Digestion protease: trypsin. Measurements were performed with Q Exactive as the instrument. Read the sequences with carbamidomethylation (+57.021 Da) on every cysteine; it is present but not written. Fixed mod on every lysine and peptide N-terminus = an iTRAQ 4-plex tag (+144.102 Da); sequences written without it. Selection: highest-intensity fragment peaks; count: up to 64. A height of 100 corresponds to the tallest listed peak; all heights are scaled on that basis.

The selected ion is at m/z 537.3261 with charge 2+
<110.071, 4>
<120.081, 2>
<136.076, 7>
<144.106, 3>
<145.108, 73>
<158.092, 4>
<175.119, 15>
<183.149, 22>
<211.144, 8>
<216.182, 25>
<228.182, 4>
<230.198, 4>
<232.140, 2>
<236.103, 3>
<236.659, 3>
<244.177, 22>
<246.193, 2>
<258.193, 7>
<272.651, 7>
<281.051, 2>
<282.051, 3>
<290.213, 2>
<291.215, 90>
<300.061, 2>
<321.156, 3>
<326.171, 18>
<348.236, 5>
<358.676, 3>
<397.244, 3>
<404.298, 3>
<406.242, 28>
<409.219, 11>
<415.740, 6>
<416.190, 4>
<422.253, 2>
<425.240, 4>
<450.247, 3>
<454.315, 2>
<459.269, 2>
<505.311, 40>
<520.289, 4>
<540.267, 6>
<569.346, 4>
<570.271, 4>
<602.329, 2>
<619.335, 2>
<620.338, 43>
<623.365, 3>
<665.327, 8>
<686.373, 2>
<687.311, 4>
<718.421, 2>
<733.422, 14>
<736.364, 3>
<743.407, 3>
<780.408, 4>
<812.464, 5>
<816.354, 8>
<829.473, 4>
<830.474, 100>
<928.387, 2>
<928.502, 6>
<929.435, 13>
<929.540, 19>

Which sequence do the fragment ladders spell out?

The neutral mass calculated from the precursor m/z 537.3261 and charge 2+ is 1072.638 Da.

The y series is read from the C-terminus and starts from water plus a proton (19.018):
y1 291.215: +272.197 = K(+144.10)
y2 406.242: +115.027 = D
y3 505.311: +99.069 = V
y4 620.338: +115.027 = D
y5 733.422: +113.084 = L/I
y6 830.474: +97.052 = P
Remainder from the last y ion to MH+: 243.17 = V with the terminal +144.10

b series from the N-terminal end, starting value H+ (1.007):
b1 244.177: +243.170 = V with the terminal +144.10
b3 454.315: +210.138 = a mass that would fit L/I + P
b4 569.346: +115.031 = D
Remaining mass between the last b ion and MH+ - H2O: 486.29 = a stretch that the mass alone does not identify

It matches VPIDVDK, which is 1072.637 Da by calculation. Telling L from I takes more than these masses.

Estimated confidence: 99%
Matched peaks: {"291.215": "y1", "406.242": "y2", "505.311": "y3", "620.338": "y4", "733.422": "y5", "830.474": "y6", "415.740": "y6 2+", "244.177": "b1", "454.315": "b3", "569.346": "b4", "602.329": "y4-H2O", "812.464": "y6-H2O", "216.182": "a1", "183.149": "int PI-CO", "211.144": "int PI", "326.171": "int PID", "425.240": "int PIDV", "540.267": "int PIDVD", "145.108": "whole tag"}